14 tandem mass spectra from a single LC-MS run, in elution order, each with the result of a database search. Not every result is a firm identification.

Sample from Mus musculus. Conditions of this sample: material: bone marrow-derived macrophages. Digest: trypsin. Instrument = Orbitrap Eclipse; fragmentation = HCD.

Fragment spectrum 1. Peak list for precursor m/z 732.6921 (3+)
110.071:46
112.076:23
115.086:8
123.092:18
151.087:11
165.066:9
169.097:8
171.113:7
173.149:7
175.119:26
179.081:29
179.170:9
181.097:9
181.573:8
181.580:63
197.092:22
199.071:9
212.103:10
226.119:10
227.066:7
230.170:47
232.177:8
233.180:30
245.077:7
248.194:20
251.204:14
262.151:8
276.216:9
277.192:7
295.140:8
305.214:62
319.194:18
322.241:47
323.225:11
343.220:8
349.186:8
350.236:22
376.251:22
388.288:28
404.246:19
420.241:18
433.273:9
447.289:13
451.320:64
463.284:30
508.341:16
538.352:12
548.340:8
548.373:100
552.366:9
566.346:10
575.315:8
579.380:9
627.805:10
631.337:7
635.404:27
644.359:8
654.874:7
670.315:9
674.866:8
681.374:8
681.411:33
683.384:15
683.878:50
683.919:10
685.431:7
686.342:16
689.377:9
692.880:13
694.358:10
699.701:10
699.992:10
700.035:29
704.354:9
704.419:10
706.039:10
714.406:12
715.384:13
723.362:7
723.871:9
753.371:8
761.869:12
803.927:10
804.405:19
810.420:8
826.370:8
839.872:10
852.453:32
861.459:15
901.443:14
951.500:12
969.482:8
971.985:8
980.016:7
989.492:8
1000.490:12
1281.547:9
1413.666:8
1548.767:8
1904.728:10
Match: (+42.01)-PGPTPSGTNVGSSGRS(+79.97)PSK(+304.21) (prob. 55%); or (+42.01)-PGPTPSGTNVGS(+79.97)SGRSPSK(+304.21) (prob. 10%); or (+42.01)-PGPTPSGTNVGSS(+79.97)GRSPSK(+304.21) (prob. 5%); or anything else (prob. 30%)
Positional isomers that this scan does not fully resolve.
Fragment annotation for the leading candidate:
mz,ion
112.076,a1
169.097,a2
179.081,b2-H2O
197.092,b2
305.214,whole tag
451.320,y1
538.352,y2
635.404,y3
681.374,y11-H3PO4²⁺
686.342,y18³⁺
700.035,precursor-H3PO4³⁺
704.419,y4-H3PO4
803.927,y14-H3PO4²⁺
852.453,y15-H3PO4²⁺
901.443,y15²⁺
951.500,y17-H3PO4²⁺
980.016,y18-H3PO4²⁺
1000.490,y17²⁺

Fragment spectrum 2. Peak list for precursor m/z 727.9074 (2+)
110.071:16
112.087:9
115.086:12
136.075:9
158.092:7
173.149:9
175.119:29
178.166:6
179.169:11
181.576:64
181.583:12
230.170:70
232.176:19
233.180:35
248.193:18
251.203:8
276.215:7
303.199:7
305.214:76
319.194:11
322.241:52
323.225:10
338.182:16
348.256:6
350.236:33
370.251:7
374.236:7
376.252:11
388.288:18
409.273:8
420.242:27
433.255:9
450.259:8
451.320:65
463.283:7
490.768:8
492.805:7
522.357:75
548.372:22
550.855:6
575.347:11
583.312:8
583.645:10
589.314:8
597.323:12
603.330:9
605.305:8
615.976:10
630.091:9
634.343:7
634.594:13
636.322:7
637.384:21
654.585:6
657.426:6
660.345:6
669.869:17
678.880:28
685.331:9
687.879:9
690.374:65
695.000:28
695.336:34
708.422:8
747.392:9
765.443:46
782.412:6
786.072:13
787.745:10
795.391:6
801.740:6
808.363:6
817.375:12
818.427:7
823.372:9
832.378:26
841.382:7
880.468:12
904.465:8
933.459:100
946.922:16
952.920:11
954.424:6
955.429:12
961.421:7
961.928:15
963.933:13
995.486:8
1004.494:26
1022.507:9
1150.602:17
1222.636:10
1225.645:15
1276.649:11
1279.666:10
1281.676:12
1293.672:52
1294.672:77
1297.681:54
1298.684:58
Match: (+304.21)-DAAQQDAK(+304.21) (prob. 85%); or anything else (prob. 15%)
Calculated mass: 1453.8022 Da
Backbone bonds with an ion: 5 of 7
Fragment annotation:
mz,ion
305.214,whole tag
420.242,b1
451.320,y1
463.283,a2
522.357,y2
637.384,y3
690.374,b4
765.443,y4
818.427,b5
933.459,b6
1004.494,b7

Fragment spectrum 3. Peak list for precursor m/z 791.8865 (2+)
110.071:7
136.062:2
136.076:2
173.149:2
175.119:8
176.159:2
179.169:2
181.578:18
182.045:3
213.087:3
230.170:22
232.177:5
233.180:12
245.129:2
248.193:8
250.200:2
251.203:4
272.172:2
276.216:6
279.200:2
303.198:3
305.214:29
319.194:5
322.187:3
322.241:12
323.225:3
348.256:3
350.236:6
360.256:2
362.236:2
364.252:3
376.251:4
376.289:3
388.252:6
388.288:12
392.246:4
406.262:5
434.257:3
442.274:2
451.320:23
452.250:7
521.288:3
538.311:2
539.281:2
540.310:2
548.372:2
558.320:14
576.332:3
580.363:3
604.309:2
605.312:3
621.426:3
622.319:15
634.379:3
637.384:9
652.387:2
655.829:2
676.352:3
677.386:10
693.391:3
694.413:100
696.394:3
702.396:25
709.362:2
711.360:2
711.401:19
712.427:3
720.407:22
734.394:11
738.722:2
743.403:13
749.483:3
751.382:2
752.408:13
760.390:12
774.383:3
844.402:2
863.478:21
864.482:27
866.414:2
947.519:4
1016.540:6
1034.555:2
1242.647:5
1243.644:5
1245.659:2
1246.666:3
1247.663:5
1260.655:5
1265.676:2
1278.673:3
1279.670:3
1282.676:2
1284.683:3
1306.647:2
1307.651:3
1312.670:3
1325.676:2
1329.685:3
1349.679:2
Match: (+304.21)-M(+15.99)ST(+79.97)PEGEK(+304.21) (prob. 80%); or anything else (prob. 20%)
Fragment annotation:
mz,ion
305.214,whole tag
451.320,y1
452.250,b1
539.281,b2
580.363,y2
622.319,b3-H3PO4
637.384,y3
863.478,y5

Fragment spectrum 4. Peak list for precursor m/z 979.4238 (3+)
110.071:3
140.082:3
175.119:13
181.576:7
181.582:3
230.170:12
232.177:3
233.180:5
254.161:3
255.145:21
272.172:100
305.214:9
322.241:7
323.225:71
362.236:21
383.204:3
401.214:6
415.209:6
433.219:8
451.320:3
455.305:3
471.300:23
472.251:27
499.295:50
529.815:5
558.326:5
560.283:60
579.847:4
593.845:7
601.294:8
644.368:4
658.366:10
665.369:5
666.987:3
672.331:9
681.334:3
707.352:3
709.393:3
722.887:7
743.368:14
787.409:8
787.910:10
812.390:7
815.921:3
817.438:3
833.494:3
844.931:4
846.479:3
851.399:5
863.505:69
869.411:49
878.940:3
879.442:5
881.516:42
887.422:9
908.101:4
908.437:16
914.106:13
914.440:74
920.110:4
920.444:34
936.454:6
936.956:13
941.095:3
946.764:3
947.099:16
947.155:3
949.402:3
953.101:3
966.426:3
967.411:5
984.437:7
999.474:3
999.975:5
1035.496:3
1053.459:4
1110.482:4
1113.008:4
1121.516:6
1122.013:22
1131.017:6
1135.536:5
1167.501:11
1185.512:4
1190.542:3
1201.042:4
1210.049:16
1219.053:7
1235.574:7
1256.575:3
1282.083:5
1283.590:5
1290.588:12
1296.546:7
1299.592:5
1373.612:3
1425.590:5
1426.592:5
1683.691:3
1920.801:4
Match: unidentified

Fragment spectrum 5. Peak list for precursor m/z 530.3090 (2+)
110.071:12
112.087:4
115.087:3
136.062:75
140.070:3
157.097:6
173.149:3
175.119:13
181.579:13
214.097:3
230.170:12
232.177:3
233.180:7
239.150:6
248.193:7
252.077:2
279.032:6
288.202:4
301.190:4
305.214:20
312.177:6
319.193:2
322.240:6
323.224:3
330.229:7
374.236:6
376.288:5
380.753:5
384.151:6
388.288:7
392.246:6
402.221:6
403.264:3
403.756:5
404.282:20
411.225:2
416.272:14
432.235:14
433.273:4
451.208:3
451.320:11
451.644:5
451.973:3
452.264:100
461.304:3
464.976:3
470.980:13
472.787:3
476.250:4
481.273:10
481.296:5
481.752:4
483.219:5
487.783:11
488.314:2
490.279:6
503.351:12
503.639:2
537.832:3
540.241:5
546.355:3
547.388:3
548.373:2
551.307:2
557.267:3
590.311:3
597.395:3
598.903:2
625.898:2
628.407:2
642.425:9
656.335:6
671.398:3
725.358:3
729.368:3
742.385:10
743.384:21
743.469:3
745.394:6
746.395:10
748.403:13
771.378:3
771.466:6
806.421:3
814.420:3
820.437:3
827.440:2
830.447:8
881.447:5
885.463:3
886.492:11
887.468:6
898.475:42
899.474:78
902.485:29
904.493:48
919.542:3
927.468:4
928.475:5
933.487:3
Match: unidentified

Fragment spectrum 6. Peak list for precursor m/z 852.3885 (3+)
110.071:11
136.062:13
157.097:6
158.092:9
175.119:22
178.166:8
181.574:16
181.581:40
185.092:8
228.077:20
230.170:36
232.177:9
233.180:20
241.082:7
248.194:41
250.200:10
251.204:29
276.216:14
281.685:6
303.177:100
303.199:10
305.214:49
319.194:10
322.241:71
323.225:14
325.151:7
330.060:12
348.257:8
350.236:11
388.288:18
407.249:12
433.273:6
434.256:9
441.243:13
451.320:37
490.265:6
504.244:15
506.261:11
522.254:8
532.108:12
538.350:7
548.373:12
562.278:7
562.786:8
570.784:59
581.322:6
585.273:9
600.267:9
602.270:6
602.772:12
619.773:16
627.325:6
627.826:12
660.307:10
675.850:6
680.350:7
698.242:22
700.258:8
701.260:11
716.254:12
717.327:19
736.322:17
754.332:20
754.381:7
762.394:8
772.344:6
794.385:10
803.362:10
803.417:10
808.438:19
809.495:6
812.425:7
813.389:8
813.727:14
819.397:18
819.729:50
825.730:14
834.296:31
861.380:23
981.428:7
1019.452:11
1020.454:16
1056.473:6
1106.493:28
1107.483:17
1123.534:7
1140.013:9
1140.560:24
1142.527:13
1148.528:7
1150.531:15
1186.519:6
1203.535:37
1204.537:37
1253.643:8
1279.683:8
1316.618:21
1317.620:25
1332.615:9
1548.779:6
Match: no confident match

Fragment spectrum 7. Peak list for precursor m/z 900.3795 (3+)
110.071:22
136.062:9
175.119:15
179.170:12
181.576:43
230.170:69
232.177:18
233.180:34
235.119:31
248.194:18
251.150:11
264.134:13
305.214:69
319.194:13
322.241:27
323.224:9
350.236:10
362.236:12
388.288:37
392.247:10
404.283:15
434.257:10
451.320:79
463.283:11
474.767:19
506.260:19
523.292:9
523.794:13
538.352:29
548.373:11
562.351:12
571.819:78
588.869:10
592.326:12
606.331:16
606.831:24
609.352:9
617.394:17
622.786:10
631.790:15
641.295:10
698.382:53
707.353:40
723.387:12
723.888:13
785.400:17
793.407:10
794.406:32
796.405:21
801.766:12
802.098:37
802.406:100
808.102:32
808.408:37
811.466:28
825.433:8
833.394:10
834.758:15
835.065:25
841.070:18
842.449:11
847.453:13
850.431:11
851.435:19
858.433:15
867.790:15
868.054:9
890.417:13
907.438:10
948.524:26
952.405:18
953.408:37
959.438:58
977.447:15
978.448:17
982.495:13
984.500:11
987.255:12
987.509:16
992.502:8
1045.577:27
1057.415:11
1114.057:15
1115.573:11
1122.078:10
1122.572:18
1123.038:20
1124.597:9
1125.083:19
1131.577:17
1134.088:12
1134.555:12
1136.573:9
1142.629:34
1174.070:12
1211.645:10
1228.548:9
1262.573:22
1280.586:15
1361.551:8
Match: none found

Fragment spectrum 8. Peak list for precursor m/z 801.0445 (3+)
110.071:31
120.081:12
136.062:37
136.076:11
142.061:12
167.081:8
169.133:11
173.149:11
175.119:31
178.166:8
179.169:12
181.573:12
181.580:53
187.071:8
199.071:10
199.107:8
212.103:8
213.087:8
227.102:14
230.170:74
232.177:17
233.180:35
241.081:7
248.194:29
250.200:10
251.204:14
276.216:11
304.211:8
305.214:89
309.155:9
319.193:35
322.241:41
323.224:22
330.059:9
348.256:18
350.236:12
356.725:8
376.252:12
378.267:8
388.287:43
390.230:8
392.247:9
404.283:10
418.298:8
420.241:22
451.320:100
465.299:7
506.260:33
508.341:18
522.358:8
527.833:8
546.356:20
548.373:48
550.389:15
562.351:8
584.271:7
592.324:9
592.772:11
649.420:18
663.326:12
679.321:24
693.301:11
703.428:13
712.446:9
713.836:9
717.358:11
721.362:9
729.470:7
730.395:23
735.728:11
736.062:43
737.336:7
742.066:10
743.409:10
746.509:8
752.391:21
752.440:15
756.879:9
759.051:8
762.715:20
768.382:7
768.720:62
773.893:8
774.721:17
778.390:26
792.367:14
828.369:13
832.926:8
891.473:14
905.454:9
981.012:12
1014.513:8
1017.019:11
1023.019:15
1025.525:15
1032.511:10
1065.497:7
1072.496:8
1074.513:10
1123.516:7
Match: none found

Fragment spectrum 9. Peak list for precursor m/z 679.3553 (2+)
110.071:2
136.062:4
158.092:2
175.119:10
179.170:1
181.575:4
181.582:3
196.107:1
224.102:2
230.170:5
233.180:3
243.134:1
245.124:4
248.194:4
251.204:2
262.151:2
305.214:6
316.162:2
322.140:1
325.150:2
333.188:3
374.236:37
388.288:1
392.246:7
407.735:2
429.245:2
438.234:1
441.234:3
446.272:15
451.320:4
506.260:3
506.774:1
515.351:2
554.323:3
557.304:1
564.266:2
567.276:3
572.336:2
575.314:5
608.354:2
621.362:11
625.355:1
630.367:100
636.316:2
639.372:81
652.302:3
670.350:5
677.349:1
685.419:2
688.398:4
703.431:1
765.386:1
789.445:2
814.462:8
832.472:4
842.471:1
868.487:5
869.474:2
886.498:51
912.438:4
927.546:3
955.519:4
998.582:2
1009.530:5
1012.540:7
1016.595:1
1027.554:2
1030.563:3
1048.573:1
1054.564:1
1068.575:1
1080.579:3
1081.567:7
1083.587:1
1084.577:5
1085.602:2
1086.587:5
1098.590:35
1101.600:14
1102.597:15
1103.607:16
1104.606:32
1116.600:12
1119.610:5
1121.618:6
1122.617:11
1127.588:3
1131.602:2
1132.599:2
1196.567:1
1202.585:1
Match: (+304.21)-SMSASSGLSAR (prob. 65%); or anything else (prob. 35%)
Fragment annotation:
mz,ion
158.092,y1-NH3
175.119,y1
305.214,whole tag
316.162,y3-NH3
333.188,y3
392.246,b1
429.245,y4-NH3
446.272,y4
670.350,precursor-H2O²⁺
912.438,b7

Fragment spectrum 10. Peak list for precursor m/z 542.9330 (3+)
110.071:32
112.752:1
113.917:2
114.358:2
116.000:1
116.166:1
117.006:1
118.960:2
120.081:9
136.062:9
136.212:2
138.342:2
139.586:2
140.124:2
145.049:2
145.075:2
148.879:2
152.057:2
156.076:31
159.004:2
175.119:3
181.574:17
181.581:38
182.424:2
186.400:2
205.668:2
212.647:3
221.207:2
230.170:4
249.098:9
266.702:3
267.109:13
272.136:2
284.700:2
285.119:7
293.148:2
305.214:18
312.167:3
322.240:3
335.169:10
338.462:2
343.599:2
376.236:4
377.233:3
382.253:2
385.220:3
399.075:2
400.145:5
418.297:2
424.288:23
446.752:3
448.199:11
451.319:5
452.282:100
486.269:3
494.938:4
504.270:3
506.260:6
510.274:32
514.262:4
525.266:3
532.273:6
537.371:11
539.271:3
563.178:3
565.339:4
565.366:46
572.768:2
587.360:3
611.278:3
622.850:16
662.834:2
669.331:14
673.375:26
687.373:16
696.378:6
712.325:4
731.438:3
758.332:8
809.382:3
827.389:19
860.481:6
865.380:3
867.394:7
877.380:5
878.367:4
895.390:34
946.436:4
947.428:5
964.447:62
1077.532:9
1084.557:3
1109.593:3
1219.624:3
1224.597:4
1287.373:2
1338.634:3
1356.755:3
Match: (+304.21)-FLPS(+79.97)ELRDEH (prob. 99%)
Calculated mass: 1625.7775 Da
Backbone bonds with an ion: 6 of 9
Fragment annotation:
mz,ion
110.071,H immonium
120.081,F immonium
156.076,y1
267.109,y2-H2O
272.136,internal RD
285.119,y2
305.214,whole tag
335.169,y5²⁺
385.220,internal LRD
400.145,y3
424.288,a1
452.282,b1
510.274,precursor-H3PO4³⁺
514.262,internal ELRD
537.371,a2
539.271,y9-H3PO4²⁺
565.339,b7-H3PO4²⁺
565.366,b2
622.850,b8-H3PO4²⁺
662.834,b8-H2O²⁺
669.331,y5
687.373,b9-H3PO4²⁺
731.438,b4-H3PO4
860.481,b5-H3PO4
867.394,y7-H3PO4
964.447,y8-H3PO4
1077.532,y9-H3PO4

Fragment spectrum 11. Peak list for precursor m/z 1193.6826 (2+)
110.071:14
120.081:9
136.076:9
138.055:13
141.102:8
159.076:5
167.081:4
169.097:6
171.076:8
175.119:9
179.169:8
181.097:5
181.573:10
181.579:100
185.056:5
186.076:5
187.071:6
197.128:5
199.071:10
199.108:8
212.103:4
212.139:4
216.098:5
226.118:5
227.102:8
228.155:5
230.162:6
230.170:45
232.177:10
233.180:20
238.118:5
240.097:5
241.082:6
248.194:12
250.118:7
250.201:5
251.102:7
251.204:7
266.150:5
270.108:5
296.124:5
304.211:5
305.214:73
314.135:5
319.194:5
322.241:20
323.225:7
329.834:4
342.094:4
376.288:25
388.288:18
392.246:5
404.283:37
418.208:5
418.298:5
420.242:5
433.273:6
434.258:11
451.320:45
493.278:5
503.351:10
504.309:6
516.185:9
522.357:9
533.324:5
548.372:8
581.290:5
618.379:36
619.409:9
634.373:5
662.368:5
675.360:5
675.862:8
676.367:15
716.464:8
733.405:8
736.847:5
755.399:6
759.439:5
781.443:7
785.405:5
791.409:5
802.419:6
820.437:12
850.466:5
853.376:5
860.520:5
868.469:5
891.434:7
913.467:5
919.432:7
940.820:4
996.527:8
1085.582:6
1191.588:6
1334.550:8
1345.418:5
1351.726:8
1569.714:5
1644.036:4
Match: (+304.21)-VEEEIVT(+79.97)LRQVLAAK(+304.21) (prob. 50%); or anything else (prob. 50%)
Fragment annotation:
mz,ion
305.214,whole tag
376.288,a1
404.283,b1
451.320,y1
522.357,y2
533.324,b2
634.373,a3
662.368,b3
791.409,b4

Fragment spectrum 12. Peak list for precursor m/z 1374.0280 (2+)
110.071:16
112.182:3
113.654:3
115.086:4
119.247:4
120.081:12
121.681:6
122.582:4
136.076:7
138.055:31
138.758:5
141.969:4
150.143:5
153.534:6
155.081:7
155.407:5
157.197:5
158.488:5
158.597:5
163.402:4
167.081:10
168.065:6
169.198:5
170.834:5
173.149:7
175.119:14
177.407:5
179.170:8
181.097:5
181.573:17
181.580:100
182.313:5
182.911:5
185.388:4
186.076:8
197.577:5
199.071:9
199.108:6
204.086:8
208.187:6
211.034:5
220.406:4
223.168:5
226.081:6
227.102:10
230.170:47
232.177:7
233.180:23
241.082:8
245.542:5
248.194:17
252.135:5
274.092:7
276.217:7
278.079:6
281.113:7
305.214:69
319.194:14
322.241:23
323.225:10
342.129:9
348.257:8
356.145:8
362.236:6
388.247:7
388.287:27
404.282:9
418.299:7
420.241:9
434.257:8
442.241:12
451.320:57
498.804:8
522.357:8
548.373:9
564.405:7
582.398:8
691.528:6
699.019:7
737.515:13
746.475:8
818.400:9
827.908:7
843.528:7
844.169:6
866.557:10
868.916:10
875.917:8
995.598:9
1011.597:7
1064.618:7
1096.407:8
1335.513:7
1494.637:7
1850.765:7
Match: no confident match

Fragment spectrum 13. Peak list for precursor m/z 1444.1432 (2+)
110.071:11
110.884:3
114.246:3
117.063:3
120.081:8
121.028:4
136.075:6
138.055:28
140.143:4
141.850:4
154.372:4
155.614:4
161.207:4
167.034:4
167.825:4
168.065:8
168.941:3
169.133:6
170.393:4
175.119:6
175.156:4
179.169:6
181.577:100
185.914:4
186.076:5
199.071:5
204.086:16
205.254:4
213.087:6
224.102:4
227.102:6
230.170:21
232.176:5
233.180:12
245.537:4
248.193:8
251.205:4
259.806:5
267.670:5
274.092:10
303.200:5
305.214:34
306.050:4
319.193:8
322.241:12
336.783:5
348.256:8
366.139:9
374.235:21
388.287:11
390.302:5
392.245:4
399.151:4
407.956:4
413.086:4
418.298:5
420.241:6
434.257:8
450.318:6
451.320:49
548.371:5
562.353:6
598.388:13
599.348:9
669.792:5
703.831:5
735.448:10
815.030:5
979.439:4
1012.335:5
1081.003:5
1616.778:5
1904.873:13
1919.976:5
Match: no peptide assigned

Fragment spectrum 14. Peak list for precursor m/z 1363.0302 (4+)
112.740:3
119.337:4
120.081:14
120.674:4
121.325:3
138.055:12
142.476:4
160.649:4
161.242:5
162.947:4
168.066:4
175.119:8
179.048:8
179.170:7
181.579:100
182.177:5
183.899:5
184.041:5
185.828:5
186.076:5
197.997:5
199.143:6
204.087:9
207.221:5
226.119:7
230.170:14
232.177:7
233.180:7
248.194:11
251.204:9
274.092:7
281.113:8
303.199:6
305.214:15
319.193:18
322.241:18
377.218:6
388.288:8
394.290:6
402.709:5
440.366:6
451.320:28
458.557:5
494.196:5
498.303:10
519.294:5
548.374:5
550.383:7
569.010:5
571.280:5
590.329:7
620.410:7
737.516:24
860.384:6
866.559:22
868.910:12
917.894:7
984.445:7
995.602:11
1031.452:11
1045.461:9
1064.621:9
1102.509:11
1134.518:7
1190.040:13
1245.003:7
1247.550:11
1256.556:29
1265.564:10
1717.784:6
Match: not identified